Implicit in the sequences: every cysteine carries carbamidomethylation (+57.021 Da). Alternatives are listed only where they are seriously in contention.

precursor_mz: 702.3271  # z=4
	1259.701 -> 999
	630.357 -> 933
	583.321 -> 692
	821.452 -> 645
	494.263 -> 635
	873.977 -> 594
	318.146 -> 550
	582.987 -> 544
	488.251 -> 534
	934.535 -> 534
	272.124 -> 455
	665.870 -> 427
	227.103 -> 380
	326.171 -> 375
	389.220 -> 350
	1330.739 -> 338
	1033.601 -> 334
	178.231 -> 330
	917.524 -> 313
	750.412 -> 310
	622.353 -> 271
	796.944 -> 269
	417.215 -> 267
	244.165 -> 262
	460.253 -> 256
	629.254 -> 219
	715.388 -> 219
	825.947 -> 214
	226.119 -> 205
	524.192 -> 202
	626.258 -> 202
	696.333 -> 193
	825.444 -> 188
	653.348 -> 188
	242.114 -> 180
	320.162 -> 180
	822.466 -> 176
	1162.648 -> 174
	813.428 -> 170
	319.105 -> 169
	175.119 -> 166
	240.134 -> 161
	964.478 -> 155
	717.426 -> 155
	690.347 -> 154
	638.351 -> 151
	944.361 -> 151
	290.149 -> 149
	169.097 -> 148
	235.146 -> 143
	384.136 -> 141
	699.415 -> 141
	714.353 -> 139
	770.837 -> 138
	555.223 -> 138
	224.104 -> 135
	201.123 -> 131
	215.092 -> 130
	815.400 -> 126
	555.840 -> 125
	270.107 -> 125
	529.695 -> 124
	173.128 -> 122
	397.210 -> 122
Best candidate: GDVMSTACGT[Phospho]PGYVAPEVLAQKPYSK
How sure: about even
Close rivals: GDVMS[Phospho]TACGTPGYVAPEVLAQKPYSK [less likely]; GDVMST[Phospho]ACGTPGYVAPEVLAQKPYSK [less likely]
The doubt is over which residue is modified.
Protein: Calcium/calmodulin-dependent protein kinase type 1D (Camk1d, Q8BW96); Protein positions: 175-200; Taxon: Mus musculus; Neutral mass: 2805.279 Da
Peak assignments under the best match:
	1259.701 -> 999 y11
	630.357 -> 933 y11(2+)
	583.321 -> 692 y16(3+) isotope
	821.452 -> 645 y7
	494.263 -> 635 y4
	873.977 -> 594 y16(2+)
	318.146 -> 550 int(PGY)
	582.987 -> 544 y16(3+)
	488.251 -> 534 int(PGYVA)
	934.535 -> 534 y8
	272.124 -> 455 b3
	665.870 -> 427 y12(2+)
	227.103 -> 380 int(PE)
	326.171 -> 375 int(PEV)
	389.220 -> 350 int(KPY)
	1330.739 -> 338 y12
	1033.601 -> 334 y9
	178.231 -> 330 ?
	917.524 -> 313 y8-17
	750.412 -> 310 y6
	622.353 -> 271 y5
	796.944 -> 269 y14(2+)
	417.215 -> 267 int(PGYV)
	244.165 -> 262 ?
	460.253 -> 256 ?
	629.254 -> 219 ?
	715.388 -> 219 ?
	825.947 -> 214 y15(2+) isotope
	226.119 -> 205 ?
	524.192 -> 202 ?
	626.258 -> 202 ?
	696.333 -> 193 ?
	825.444 -> 188 y15(2+)
	653.348 -> 188 ?
	242.114 -> 180 ?
	320.162 -> 180 int(GYV)
	822.466 -> 176 ?
	1162.648 -> 174 y10
	813.428 -> 170 ?
	319.105 -> 169 ?
	175.119 -> 166 ?
	240.134 -> 161 ?
	964.478 -> 155 y17(2+)
	717.426 -> 155 ?
	690.347 -> 154 ?
	638.351 -> 151 int(PEVLAQ)
	944.361 -> 151 ?
	290.149 -> 149 ?
	169.097 -> 148 int(AP)
	235.146 -> 143 ?
	384.136 -> 141 ?
	699.415 -> 141 ?
	714.353 -> 139 ?
	770.837 -> 138 ?
	555.223 -> 138 ?
	224.104 -> 135 ?
	201.123 -> 131 ?
	215.092 -> 130 ?
	815.400 -> 126 ?
	555.840 -> 125 ?
	270.107 -> 125 ?
	529.695 -> 124 ?
	173.128 -> 122 ?
	397.210 -> 122 y3

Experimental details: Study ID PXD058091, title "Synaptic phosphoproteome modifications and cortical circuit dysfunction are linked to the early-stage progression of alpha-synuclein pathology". Derived from Mus musculus. Sample conditions: strain: C57; material: sensorimotor cortex homogenate; treatment: alpha-synuclein preformed fibrils; time: 3 months post-injection; extract: phosphopeptide enrichment (PolyMAC). Enzyme: trypsin. The mass spectrometer used was Orbitrap Fusion Lumos, with HCD as the fragmentation method.